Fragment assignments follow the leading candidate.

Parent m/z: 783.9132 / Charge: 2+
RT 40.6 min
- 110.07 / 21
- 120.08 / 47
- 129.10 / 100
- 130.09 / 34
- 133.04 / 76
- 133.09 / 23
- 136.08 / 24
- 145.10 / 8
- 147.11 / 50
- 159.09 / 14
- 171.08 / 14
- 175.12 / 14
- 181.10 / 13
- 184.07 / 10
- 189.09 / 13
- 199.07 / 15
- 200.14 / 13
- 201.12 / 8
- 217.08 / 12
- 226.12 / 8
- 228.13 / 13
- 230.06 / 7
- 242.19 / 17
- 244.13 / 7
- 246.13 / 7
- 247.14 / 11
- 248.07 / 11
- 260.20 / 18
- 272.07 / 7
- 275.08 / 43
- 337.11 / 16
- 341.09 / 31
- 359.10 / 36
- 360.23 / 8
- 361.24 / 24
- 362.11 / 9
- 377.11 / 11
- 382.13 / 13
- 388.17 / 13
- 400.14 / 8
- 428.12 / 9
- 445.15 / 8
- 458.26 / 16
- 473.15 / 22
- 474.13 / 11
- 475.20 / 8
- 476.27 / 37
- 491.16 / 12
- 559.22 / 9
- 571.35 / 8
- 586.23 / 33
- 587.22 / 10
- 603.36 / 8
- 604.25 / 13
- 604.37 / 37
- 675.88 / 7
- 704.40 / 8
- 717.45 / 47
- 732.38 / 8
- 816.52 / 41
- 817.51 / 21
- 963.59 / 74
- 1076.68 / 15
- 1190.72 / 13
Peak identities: 120.08 is immonium F, 129.10 is y1-H2O, 130.09 is y1-NH3, 133.04 is immonium C(cam), 147.11 is y1, 189.09 is a2, 199.07 is b2-H2O, 200.14 is int. NL-CO, 217.08 is b2, 228.13 is int. NL, 230.06 is int. SC[+57.0215]-H2O, 242.19 is y2-H2O, 244.13 is int. KD, 247.14 is int. FV, 248.07 is int. SC[+57.0215], 260.20 is y2, 275.08 is int. C[+57.0215]N, 359.10 is b3-H2O, 360.23 is int. LFV, 361.24 is y3, 362.11 is int. SC[+57.0215]N, 377.11 is b3, 388.17 is int. C[+57.0215]NL, 458.26 is y4-H2O, 473.15 is b4-H2O, 474.13 is b4-NH3, 475.20 is int. SC[+57.0215]NL, 476.27 is y4, 491.16 is b4, 586.23 is b5-H2O, 587.22 is b5-NH3, 604.37 is y5, 675.88 is y11²⁺, 717.45 is y6, 816.52 is y7, 963.59 is y8, 1076.68 is y9, 1190.72 is y10
Assignment: ESC[+57.0215]NLFVLKDTLK
Estimated probability: 99%
Modified residues: carbamidomethylation on C3
Calculated monoisotopic mass: 1565.8123 Da
Bonds covered: 11 of 12
Species: Homo sapiens
Order not fixed by the main ion series: E1-S2

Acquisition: The sample comes from Homo sapiens. Conditions of this sample: strain: primary adipose-derived stem cells; medium: StemPro E8 serum- and albumin-free medium; time: 24 h preconditioning; method: nanoUPLC C18 reversed phase, Q Exactive Plus, positive mode, label-free. Peptides were produced with trypsin as the protease. The peptide ions were fragmented by HCD.